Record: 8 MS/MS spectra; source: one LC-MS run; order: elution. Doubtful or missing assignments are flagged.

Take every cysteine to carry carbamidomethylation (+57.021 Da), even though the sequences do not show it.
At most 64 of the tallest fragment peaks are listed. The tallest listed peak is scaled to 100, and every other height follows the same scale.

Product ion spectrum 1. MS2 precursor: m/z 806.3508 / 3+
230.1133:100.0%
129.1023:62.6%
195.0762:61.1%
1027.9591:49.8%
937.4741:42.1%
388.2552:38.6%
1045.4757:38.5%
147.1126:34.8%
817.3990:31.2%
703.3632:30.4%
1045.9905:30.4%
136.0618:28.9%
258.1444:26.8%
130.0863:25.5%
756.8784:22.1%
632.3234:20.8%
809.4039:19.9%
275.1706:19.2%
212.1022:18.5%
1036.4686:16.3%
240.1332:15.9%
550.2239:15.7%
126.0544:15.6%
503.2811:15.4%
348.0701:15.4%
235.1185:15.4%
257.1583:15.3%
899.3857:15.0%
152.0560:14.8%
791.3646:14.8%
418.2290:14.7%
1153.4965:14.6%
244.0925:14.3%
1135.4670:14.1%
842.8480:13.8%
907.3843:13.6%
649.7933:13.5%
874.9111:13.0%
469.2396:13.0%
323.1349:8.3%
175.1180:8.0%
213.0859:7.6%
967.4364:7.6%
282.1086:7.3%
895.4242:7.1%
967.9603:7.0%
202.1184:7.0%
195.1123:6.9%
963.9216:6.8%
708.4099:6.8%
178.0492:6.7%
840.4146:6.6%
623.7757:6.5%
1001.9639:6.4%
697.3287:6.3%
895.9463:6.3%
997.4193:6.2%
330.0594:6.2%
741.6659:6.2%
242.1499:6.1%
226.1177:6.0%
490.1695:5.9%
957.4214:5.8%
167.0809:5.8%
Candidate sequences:
#1 TQSS[+79.9663]GQDGRPQEEPHAEDLQK (prob. 90%)
#2 TQS[+79.9663]SGQDGRPQEEPHAEDLQK (prob. 5%)
Peaks accounted for for the leading candidate:
147.1126 → y1
275.1706 → y2
388.2552 → y3
503.2811 → y4
632.3234 → y5
703.3632 → y6
840.4146 → y7
937.4741 → y8
469.2396 → y8++
817.3990 → y14++
874.9111 → y15++
230.1133 → b2
129.1023 → y1-H2O
130.0863 → y1-NH3
257.1583 → y2-H2O
258.1444 → y2-NH3
1001.9639 → y18-H3PO4++
1045.4757 → y19-H3PO4++
212.1022 → b2-H2O
213.0859 → b2-NH3
202.1184 → a2
226.1177 → internal PQ
235.1185 → internal PH
242.1499 → internal LQ
244.0925 → internal QD
550.2239 → internal PHAED

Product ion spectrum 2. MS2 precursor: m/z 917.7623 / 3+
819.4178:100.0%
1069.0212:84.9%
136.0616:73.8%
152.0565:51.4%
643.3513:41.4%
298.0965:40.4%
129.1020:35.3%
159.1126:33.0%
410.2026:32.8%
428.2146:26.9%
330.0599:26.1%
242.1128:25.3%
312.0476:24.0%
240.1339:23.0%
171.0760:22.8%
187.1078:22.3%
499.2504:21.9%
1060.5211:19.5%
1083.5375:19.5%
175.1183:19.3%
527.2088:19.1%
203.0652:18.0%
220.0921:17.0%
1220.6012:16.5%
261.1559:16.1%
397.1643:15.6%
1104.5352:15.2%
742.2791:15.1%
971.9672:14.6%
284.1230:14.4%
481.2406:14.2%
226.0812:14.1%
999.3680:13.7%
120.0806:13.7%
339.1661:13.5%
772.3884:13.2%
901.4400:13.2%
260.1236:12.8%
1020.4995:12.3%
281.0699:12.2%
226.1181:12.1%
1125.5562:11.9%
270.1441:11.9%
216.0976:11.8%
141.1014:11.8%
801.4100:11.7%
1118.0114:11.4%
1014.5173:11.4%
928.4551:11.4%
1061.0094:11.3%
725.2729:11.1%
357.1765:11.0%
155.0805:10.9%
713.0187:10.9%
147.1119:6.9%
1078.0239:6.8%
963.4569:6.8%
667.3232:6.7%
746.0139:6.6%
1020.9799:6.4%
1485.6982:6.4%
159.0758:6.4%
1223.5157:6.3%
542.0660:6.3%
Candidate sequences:
#1 SVTSAAPPSPATTHQHS[+79.9663]LEEPSNGIR (prob. 99%)
Peaks accounted for:
175.1183 → y1
643.3513 → y6
772.3884 → y7
901.4400 → y8
1014.5173 → y9
1118.0114 → y20++
187.1078 → b2
1083.5375 → y10-H3PO4
1220.6012 → y11-H3PO4
1485.6982 → y13-H3PO4
928.4551 → y17-H3PO4++
971.9672 → y18-H3PO4++
1020.4995 → y19-H3PO4++
1069.0212 → y20-H3PO4++
1104.5352 → y21-H3PO4++
270.1441 → b3-H2O
357.1765 → b4-H2O
428.2146 → b5-H2O
499.2504 → b6-H2O
159.1126 → a2
240.1339 → internal AAP
242.1128 → internal TSA-H2O
260.1236 → internal TSA

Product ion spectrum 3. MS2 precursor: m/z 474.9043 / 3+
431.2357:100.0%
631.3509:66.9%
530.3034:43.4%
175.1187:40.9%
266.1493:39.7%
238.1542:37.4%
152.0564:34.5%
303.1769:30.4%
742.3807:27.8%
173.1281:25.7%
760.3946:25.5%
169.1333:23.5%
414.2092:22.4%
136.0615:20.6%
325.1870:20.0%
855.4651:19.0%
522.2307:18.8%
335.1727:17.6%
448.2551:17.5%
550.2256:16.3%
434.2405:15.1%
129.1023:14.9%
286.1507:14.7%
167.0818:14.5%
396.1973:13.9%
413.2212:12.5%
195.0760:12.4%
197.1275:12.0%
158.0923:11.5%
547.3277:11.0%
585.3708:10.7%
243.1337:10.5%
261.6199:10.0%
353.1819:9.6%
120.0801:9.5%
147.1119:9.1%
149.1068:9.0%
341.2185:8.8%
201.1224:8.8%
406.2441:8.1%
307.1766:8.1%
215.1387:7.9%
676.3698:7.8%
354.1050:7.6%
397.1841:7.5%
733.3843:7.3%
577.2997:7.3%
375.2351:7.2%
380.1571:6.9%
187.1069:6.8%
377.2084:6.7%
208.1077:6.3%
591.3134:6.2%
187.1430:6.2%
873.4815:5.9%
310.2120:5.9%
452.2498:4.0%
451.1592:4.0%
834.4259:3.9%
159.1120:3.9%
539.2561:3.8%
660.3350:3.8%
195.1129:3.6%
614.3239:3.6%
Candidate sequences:
#1 VSS[+79.9663]PVLETVQQR (prob. 95%)
Peaks accounted for:
175.1187 → y1
303.1769 → y2
431.2357 → y3
530.3034 → y4
631.3509 → y5
760.3946 → y6
873.4815 → y7
187.1069 → b2
354.1050 → b3
451.1592 → b4
550.2256 → b5
158.0923 → y1-NH3
286.1507 → y2-NH3
414.2092 → y3-NH3
614.3239 → y5-NH3
307.1766 → y5-H2O++
742.3807 → y6-H2O
855.4651 → y7-H2O
353.1819 → b4-H3PO4
452.2498 → b5-H3PO4
159.1120 → a2
522.2307 → a5
169.1333 → internal PV-CO
173.1281 → internal TV-CO
197.1275 → internal PV
201.1224 → internal TV
215.1387 → internal LE-CO
243.1337 → internal LE
310.2120 → internal PVL

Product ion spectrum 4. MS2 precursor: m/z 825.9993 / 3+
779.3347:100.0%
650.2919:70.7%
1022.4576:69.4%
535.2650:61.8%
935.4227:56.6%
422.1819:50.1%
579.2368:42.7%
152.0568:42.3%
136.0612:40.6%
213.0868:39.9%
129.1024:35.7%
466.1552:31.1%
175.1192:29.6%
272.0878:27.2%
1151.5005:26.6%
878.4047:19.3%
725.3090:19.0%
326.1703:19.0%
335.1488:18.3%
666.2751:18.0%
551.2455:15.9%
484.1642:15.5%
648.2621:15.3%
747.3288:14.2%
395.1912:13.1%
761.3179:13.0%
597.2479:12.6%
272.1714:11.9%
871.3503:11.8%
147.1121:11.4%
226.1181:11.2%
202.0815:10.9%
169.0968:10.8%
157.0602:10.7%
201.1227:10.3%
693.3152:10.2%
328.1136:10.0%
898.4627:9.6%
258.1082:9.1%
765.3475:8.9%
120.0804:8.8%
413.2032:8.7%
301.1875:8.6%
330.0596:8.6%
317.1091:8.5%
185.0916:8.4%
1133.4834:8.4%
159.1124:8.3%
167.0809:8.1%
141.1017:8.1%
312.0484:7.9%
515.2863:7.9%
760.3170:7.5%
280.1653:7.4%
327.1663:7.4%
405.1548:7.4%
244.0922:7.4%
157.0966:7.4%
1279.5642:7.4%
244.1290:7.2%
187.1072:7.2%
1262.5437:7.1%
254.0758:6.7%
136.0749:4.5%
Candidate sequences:
#1 SS[+79.9663]DPDLSVNSDQESGVEDLSCR (prob. 65%)
#2 S[+79.9663]SDPDLSVNSDQESGVEDLSCR (prob. 25%)
Peaks accounted for for the leading candidate:
175.1192 → y1
335.1488 → y2
422.1819 → y3
535.2650 → y4
650.2919 → y5
779.3347 → y6
878.4047 → y7
935.4227 → y8
1022.4576 → y9
1151.5005 → y10
1279.5642 → y11
405.1548 → y3-NH3
761.3179 → y6-H2O
1133.4834 → y10-H2O
1262.5437 → y11-NH3
157.0602 → b2-H3PO4
272.0878 → b3-H3PO4
484.1642 → b5-H3PO4
597.2479 → b6-H3PO4
129.1024 → internal GV-CO
157.0966 → internal GV
159.1124 → internal SV-CO
169.0968 → internal SV-H2O
185.0916 → internal DP-CO
187.1072 → internal SV
201.1227 → internal LS
202.0815 → internal NS
213.0868 → internal DP
226.1181 → internal SGV-H2O
244.0922 → internal DQ
244.1290 → internal SGV
258.1082 → internal QE
317.1091 → internal NSD
326.1703 → internal PDL
328.1136 → internal DPD
413.2032 → internal PDLS

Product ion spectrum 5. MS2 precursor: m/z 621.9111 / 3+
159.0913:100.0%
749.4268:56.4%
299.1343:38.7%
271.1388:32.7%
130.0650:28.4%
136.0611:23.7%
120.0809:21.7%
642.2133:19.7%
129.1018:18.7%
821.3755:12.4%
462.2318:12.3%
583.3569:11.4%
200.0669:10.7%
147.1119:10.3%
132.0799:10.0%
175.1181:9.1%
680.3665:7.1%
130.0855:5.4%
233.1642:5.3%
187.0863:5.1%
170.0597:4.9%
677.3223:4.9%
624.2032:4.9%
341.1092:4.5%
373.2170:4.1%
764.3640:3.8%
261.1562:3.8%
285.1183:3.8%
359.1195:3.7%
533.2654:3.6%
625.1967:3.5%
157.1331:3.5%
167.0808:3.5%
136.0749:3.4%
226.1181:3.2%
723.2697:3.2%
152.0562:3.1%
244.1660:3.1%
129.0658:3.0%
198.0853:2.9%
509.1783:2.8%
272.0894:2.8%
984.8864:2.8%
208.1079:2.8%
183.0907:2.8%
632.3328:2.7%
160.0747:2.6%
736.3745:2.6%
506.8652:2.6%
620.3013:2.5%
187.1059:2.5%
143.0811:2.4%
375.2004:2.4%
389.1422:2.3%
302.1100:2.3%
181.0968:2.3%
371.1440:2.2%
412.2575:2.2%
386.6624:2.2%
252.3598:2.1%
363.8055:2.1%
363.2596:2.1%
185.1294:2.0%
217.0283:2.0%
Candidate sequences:
#1 S[+79.9663]SDSWDVWGSGSASNNK (prob. 35%)
#2 SSDS[+79.9663]WDVWGSGSASNNK (prob. 35%)
#3 SS[+79.9663]DSWDVWGSGSASNNK (prob. 30%)
Peaks accounted for for the leading candidate:
147.1119 → y1
261.1562 → y2
375.2004 → y3
462.2318 → y4
533.2654 → y5
620.3013 → y6
677.3223 → y7
821.3755 → y9
129.1018 → y1-H2O
130.0855 → y1-NH3
272.0894 → b3-H3PO4
359.1195 → b4-H3PO4
159.0913 → immonium W

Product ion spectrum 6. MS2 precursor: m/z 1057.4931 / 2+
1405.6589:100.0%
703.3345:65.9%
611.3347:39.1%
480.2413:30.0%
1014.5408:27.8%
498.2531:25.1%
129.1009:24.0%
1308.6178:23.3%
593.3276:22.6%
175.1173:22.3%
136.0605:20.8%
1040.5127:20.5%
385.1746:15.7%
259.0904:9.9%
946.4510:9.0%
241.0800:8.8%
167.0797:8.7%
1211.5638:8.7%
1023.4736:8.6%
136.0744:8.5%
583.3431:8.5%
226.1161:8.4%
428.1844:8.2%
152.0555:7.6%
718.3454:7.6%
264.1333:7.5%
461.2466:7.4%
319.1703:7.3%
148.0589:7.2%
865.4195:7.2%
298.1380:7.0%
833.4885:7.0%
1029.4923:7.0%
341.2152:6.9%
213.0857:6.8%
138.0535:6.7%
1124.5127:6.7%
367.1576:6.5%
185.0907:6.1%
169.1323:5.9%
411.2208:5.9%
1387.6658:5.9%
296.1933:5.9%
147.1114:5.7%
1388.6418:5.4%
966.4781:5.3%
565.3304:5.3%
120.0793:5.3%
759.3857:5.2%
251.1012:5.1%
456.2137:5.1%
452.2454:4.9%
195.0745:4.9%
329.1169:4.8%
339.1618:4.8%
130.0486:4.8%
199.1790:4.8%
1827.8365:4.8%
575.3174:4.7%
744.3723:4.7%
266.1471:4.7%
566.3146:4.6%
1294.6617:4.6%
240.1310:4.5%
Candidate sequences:
#1 LLS[+79.9663]DSLPPSTGTFQEAQSR (prob. 60%)
#2 LLSDS[+79.9663]LPPSTGTFQEAQSR (prob. 40%)
Peaks accounted for for the leading candidate:
175.1173 → y1
461.2466 → y4
718.3454 → y6
865.4195 → y7
966.4781 → y8
1023.4736 → y9
1124.5127 → y10
1211.5638 → y11
1308.6178 → y12
1405.6589 → y13
703.3345 → y13++
1387.6658 → y13-H2O
1388.6418 → y13-NH3
296.1933 → b3-H3PO4
411.2208 → b4-H3PO4
498.2531 → b5-H3PO4
611.3347 → b6-H3PO4
199.1790 → a2
167.0797 → internal PS-H2O
185.0907 → internal PS
120.0793 → immonium F

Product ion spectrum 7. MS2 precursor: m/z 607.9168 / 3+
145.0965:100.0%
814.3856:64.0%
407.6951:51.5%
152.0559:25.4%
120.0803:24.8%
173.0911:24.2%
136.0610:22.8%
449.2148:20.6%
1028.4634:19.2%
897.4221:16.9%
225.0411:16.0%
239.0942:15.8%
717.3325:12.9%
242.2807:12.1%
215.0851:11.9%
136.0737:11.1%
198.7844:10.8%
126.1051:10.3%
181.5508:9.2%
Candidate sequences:
#1 TAGTSFMMT[+79.9663]PY[+79.9663]VVTR (prob. 85%)
#2 something else (prob. 15%)
Peaks accounted for:
717.3325 → y5
814.3856 → y6
407.6951 → y6++
173.0911 → b2
897.4221 → y7-H3PO4
449.2148 → y7-H3PO4++
1028.4634 → y8-H3PO4
145.0965 → a2
120.0803 → immonium F
136.0737 → immonium Y

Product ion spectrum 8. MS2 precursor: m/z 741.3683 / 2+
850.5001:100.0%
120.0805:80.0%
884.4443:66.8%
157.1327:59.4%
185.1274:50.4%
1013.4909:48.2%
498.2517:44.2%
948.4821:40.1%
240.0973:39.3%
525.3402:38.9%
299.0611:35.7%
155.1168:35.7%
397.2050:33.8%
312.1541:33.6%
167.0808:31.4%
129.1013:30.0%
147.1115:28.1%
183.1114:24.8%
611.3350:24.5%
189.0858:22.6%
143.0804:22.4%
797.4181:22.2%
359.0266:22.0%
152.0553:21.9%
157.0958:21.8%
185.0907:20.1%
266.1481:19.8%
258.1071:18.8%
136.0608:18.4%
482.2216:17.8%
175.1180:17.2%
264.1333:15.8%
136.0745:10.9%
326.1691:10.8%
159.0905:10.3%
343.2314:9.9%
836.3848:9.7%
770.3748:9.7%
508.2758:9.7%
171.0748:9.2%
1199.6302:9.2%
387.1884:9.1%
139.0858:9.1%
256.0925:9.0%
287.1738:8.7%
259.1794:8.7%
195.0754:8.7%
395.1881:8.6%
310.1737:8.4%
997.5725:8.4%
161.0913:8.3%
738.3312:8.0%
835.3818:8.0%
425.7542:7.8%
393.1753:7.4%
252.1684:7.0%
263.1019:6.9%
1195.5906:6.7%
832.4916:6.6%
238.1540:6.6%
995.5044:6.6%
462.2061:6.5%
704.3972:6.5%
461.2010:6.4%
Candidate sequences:
#1 LASDFPLDLS[+79.9663]PVK (prob. 99%)
Peaks accounted for:
147.1115 → y1
343.2314 → y3
738.3312 → y6
948.4821 → y8
185.1274 → b2
387.1884 → b4
129.1013 → y1-H2O
525.3402 → y5-H3PO4
850.5001 → y8-H3PO4
425.7542 → y8-H3PO4++
997.5725 → y9-H3PO4
1199.6302 → y11-H3PO4
157.1327 → a2
326.1691 → internal PLD
120.0805 → immonium F

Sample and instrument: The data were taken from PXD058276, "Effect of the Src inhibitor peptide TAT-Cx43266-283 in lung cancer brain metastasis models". Sample organism: Mus musculus. The study tests whether the Src inhibitor peptide TAT-Cx43266-283 acts against lung cancer brain metastasis, using cancer stem cells from the murine LLC lung cancer line in vitro and as intracranial implants in immunocompetent mice. Phosphoproteomics of cells or brain tumour tissue was used to find signalling pathways changed by the peptide. Sample conditions: extract: phosphopeptides (titanium dioxide enrichment). The enzyme used for digestion was trypsin. Data acquired on Q Exactive.